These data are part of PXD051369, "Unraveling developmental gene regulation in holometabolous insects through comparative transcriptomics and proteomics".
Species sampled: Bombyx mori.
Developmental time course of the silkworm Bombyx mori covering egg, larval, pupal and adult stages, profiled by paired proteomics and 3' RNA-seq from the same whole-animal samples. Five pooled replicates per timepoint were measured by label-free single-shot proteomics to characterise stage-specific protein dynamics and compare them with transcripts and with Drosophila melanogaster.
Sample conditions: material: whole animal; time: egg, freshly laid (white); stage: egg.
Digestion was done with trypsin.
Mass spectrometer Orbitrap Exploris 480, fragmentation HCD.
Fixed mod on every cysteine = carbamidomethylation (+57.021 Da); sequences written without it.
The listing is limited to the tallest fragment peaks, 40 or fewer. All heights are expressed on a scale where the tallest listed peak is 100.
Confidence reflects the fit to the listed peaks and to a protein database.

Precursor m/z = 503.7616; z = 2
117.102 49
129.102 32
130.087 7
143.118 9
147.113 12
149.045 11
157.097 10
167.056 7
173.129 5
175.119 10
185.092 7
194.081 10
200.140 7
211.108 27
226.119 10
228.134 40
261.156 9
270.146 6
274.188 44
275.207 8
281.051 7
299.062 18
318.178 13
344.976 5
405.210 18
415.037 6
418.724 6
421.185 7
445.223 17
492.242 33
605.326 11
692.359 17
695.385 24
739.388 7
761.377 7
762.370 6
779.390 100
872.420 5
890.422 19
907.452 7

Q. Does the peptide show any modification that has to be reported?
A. None.

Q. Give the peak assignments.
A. 129.102 is y1-H2O; 130.087 is y1-NH3; 147.113 is y1; 200.140 is a2; 211.108 is b2-NH3; 228.134 is b2; 261.156 is y2; 318.178 is y3; 405.210 is y4; 445.223 is y9-H2O++; 492.242 is y5; 605.326 is y6; 692.359 is y7; 761.377 is y8-H2O; 762.370 is y8-NH3; 779.390 is y8; 890.422 is y9-NH3; 907.452 is y9

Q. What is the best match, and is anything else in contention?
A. VQSSLSSGNK (high, 99%)